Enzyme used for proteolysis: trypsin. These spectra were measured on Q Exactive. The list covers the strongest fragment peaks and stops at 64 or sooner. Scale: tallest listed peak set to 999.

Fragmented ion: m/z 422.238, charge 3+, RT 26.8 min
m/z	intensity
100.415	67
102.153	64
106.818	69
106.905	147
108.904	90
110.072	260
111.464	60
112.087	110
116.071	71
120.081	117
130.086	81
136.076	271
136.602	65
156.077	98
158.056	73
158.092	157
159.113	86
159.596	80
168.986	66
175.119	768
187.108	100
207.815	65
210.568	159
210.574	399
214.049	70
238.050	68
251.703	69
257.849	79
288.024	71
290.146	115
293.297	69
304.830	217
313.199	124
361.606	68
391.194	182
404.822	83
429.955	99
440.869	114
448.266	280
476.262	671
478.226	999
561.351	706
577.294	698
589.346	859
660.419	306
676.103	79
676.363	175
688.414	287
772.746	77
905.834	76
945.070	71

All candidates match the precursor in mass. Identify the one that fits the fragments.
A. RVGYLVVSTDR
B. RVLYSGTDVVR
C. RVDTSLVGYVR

A
Ion matches (b and y): 10 for A, 1 for B and 1 for C.

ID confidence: almost certain
Explained peaks:
478.226 → y4
589.346 → b5
175.119 → y1
561.351 → a5
577.294 → y5
476.262 → b4
660.419 → a6
688.414 → b6
448.266 → a4
136.076 → immonium Y
391.194 → y3
676.363 → y6
158.092 → y1-17
313.199 → b3
120.081 → b2-17^2
290.146 → y2
112.087 → immonium R-17
187.108 → int VS
159.113 → int VS-28